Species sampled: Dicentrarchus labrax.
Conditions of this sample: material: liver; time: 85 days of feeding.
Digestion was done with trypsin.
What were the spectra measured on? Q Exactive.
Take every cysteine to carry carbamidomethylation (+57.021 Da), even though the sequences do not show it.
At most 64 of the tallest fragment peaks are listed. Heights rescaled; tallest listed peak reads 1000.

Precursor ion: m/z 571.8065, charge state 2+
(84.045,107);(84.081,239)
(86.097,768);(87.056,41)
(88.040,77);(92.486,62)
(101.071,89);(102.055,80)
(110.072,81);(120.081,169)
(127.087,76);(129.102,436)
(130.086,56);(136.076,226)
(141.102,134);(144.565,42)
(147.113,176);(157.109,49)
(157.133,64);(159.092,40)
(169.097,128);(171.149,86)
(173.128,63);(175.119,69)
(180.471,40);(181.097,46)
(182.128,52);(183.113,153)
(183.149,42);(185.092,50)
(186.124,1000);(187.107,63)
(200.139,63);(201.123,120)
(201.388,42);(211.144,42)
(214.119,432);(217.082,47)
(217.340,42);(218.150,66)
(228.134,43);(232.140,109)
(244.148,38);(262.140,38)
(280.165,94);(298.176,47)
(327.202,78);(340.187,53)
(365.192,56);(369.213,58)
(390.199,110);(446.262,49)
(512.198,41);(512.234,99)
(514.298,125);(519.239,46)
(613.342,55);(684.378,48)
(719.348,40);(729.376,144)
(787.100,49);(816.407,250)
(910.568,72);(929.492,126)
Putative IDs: {"NVISPLEGDAK": "very high"}
Modifications: none
Chemical formula: C49H83N13O18
Monoisotopic mass: 1141.5979 Da
Precursor mass error: +0.5 ppm
Intensity explained: 65%
Cleavages seen: 7 of 10
Precursor neutral mass: 1141.598 Da
Residues the ladder does not order: N1-V2, P5-L6, G8-D9
Explained peaks:
84.045  imm E-H2O
84.081  imm K-NH3
86.097  imm L/I
87.056  a1
88.040  imm D
102.055  imm E
129.102  y1-H2O
130.086  y1-NH3
147.113  y1
183.149  int PL-CO
185.092  int SP
186.124  a2
200.139  y2-H2O
201.123  y2-NH3
211.144  int PL
214.119  b2
218.150  y2
280.165  int ISP-H2O
298.176  int ISP
327.202  b3
340.187  int PLE
365.192  y7++
390.199  y4
512.234  int PLEGD
519.239  y5
729.376  y7
816.407  y8
929.492  y9